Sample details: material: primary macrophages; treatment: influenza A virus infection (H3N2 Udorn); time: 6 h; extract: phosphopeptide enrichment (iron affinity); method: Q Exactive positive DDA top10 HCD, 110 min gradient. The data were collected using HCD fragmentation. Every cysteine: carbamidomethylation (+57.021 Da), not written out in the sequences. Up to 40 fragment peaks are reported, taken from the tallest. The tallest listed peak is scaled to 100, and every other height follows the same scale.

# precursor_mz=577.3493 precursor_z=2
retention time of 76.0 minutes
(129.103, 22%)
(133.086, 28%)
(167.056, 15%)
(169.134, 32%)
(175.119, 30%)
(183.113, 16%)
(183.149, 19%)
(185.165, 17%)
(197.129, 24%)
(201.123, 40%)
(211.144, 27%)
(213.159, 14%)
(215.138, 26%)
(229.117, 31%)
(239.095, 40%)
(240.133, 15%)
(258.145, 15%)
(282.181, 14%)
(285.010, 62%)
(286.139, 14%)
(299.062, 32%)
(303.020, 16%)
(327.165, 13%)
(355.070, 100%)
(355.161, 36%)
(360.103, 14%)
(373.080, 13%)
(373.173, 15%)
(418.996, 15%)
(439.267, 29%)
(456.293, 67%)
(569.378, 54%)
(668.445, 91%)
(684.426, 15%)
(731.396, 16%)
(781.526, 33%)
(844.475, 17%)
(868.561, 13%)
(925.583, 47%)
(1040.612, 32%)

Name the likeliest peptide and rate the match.
IDGSIVLPLAR (prob. 99%)

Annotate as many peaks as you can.
175.119 is y1 | 183.149 is LP-CO internal | 185.165 is IV-CO internal | 201.123 is a2 | 211.144 is LP internal | 213.159 is IV internal | 229.117 is b2 | 258.145 is a3 | 282.181 is PLA internal | 286.139 is b3 | 355.161 is b4-H2O | 373.173 is b4 | 439.267 is y4-NH3 | 456.293 is y4 | 569.378 is y5 | 668.445 is y6 | 781.526 is y7 | 868.561 is y8 | 925.583 is y9 | 1040.612 is y10

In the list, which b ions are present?
b2, b3 and b4.